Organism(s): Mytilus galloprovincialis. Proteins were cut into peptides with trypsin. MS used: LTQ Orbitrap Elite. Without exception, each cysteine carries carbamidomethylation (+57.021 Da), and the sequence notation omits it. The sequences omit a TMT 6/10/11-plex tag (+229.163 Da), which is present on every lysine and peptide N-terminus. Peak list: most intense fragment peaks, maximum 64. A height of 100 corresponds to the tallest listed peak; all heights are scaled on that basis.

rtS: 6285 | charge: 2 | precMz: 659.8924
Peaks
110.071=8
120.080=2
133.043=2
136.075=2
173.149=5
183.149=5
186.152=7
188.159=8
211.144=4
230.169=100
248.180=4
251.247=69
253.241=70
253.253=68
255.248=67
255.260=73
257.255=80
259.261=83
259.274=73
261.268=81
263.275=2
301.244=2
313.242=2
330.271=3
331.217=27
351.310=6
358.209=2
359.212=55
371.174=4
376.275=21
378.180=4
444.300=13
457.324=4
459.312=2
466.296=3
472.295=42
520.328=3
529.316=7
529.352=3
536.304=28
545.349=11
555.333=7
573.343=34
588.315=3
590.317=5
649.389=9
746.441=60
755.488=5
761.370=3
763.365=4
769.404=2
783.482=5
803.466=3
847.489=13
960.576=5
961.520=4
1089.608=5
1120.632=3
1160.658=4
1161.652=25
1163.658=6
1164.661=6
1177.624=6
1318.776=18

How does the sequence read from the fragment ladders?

Charge 2+ and m/z 659.8924 put the neutral mass of the precursor at 1317.770 Da.

Here is the y series, read from the C-terminus and starting from water plus a proton (19.018):
y1 376.275: +357.257 = K(+229.16)
y2 536.304: +160.029 = C(+57.02)
y3 649.389: +113.085 = L/I
y4 746.441: +97.052 = P
y5 847.489: +101.048 = T
y6 960.576: +113.087 = L/I
Delta mass, final y ion to intact peptide (MH+): 358.20 = E with the terminal +229.16

The b-ion series, read from the N-terminus, with a start of 1.007 (one proton):
b1 359.212: +358.205 = E with the terminal +229.16
b2 472.295: +113.083 = L/I
b3 573.343: +101.048 = T
b5 783.482: +210.139 = tentatively L/I + P, order unknown
MH+ less water exceeds the last b ion by 517.28, corresponding to tentatively C(+57.02) + K(+229.16), order unknown

The spectrum is assigned to ELTPLCK, calculated mass 1317.773 Da. The ladders do not distinguish L from I.

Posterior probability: 99%
Fragment matches:
mz,ion
230.17,intact tag
746.44,y4
359.21,b1
472.30,b2
573.34,b3
536.30,y2
331.22,a1
376.28,y1
1318.78,prec
444.30,a2
847.49,y5
545.35,a3
649.39,y3
555.33,b3-H2O
960.58,y6
783.48,b5
755.49,a5
371.17,int PLC
133.04,immonium C(cam)